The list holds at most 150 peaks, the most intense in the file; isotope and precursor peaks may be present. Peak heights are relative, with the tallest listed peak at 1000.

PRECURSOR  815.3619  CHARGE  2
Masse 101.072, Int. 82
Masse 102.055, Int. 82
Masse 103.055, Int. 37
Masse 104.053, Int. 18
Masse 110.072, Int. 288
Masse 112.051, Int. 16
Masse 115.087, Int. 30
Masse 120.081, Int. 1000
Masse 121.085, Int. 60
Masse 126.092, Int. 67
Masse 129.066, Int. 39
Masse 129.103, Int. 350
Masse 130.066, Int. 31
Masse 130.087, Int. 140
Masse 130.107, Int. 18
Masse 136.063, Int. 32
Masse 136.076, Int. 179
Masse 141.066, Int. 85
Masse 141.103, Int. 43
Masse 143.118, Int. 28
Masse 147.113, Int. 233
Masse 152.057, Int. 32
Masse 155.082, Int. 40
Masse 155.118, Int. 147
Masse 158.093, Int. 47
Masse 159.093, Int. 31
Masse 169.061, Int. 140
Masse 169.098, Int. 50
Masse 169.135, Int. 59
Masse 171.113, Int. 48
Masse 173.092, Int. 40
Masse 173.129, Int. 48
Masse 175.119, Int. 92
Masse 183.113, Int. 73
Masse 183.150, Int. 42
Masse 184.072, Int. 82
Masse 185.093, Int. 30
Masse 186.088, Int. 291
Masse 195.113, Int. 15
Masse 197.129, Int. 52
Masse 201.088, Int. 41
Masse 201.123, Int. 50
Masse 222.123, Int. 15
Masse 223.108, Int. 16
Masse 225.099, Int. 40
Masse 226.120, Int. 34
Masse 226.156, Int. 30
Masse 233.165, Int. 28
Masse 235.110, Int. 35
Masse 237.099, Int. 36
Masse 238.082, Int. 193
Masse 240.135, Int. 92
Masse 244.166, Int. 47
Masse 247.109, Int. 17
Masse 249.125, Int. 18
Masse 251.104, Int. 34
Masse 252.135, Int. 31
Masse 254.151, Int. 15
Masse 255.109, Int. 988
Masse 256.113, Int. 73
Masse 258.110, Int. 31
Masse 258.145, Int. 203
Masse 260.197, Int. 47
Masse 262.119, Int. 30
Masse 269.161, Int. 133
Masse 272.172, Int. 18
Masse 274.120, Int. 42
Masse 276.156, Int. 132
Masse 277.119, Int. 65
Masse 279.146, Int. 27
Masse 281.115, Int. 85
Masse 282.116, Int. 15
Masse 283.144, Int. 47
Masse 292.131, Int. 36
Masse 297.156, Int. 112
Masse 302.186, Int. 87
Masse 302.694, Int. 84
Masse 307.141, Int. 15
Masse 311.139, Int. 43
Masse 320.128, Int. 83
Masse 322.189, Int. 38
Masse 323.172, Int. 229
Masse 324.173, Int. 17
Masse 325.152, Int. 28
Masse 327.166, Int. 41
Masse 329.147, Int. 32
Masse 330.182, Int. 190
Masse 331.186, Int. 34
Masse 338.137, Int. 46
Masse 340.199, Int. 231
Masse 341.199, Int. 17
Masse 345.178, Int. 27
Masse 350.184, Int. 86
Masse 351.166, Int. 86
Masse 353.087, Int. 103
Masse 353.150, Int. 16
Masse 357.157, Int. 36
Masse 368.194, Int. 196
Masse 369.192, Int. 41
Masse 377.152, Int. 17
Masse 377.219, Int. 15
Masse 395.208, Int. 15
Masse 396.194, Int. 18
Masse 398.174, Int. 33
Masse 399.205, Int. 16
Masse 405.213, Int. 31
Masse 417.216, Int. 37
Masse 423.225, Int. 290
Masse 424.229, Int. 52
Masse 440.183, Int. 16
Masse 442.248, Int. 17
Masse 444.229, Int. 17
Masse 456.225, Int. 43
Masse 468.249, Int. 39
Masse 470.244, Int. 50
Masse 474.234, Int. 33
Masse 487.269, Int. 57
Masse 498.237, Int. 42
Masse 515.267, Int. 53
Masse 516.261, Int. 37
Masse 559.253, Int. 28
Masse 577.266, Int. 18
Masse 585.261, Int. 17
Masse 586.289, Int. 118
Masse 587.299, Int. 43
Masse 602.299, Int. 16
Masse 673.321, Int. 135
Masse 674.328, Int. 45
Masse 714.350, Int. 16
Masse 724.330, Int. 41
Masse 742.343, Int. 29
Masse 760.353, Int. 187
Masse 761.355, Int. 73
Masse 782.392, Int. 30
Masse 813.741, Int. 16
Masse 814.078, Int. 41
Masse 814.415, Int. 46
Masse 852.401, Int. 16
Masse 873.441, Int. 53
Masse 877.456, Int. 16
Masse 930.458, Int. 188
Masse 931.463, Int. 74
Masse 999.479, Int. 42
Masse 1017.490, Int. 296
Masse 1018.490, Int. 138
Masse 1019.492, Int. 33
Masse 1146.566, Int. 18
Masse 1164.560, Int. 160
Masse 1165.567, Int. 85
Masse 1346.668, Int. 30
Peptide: ANS[Phospho]LFSGLSSYFEK
How sure: 99%
Modifications: phosphorylation on S3
Formula: C71H105N16O26P
Precursor error: -1.9 ppm
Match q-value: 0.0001
Protein: RNA-binding protein Vip1 (NCU05488, Q7S6V1)
Measured neutral mass: 1628.709 Da
Residues the ladder does not order: A1-N2
Ion assignments:
- imm. F, 120.081
- b3-H3PO4+, 255.109
- y1-H2O+, 129.103
- y9+, 1017.490
- b2+, 186.088
- y3+, 423.225
- y1+, 147.113
- y2-H2O+, 258.145
- b4-H3PO4+, 368.194
- y8+, 930.458
- y6+, 760.353
- imm. Y, 136.076
- y10+, 1164.560
- y1-NH3+, 130.087
- b2-NH3+, 169.061
- y9+ iso1, 1018.490
- y5+, 673.321
- y2+, 276.156
- y4+, 586.289
- b3+, 353.087
- y10+ iso1, 1165.567
- imm. E, 102.055
- y8+ iso1, 931.463
- y6+ iso1, 761.355
- internal LS-H2O, 183.113
- b3-H3PO4+ iso1, 256.113
- internal FE, 277.119
- imm. F iso1, 121.085
- y7+, 873.441
- b5-H3PO4+, 515.267
- y3+ iso1, 424.229
- internal LS, 201.123
- internal GL, 171.113
- internal LS-CO, 173.129
- a2+, 158.093
- internal YF-CO, 283.144
- internal SSY, 338.137
- y5+ iso1, 674.328
- internal YF, 311.139
- y9-H2O+, 999.479
- internal FSG-H2O, 274.120
- internal FSG, 292.131
- internal FS, 235.110
- internal SY, 251.104
- internal SYF, 398.174
- y9+ iso2, 1019.492
- y3-H2O+, 405.213
- y12-H3PO4+, 1346.668
- y6-H2O+, 742.343
- internal GL-CO, 143.118
- internal SGLS, 345.178
- internal FE-CO, 249.125
- y1-H2O+ iso1, 130.107
- internal YFE, 440.183
- internal SY-CO, 223.108
- b6-H3PO4+, 602.299

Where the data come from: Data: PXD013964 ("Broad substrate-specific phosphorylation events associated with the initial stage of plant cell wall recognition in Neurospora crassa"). Species of origin: Neurospora crassa. Conditions of this sample: strain: FGSC 2489; genotype: wild type; medium: Vogel's salts, pre-grown on 2% sucrose; treatment: D-galacturonic acid + L-rhamnose; dose: 1 mM each; time: 2 minute; extract: IMAC phosphopeptide enrichment. The protease here was trypsin. Instrument of acquisition: Q Exactive.